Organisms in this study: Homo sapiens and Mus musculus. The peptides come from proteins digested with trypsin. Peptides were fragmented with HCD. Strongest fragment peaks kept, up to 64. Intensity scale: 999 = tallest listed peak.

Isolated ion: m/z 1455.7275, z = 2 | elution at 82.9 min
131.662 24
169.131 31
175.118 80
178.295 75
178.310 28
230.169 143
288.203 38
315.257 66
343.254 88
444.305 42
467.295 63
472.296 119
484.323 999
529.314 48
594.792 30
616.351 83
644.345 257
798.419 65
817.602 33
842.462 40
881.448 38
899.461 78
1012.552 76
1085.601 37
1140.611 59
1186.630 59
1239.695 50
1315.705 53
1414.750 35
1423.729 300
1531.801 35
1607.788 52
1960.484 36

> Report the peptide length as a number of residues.
Number of residues: 25.

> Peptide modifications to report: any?
Affirmative: a TMT 6/10/11-plex tag on the N-terminus and oxidation on M5.

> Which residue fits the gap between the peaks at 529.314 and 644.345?
The gap equals 115.031 and corresponds to aspartate (D), which has a residue mass of 115.027.

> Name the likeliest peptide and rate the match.
  (tmt)-LEGDM(ox)ATIQVYEETSGVSVGDPVLR | high, 99%

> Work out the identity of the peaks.
175.118 [y1+], 288.203 [y2+], 484.323 [y4+], 842.462 [y8+], 1085.601 [y11+], 1186.630 [y12+], 1315.705 [y13+], 1607.788 [y15+], 343.254 [b1+], 472.296 [b2+], 529.314 [b3+], 644.345 [b4+], 467.295 [y4-NH3+], 798.419 [b6-CH4SO+], 899.461 [b7-CH4SO+], 1012.552 [b8-CH4SO+], 1140.611 [b9-CH4SO+], 315.257 [a1+], 444.305 [a2+], 616.351 [a4+], 1423.729 [precursor-CH4SO++], 230.169 [tag ion]

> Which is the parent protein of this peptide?
V-type proton ATPase catalytic subunit A (ATP6V1A, P38606, Homo sapiens), residues 57 to 81; the same sequence is also encoded elsewhere (other genes: 1).

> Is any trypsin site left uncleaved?
Missed cleavages: none.

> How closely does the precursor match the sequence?
Theory gives m/z 1455.7338; the error is then -4.3 ppm.

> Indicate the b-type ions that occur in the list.
b1, b2, b3 and b4.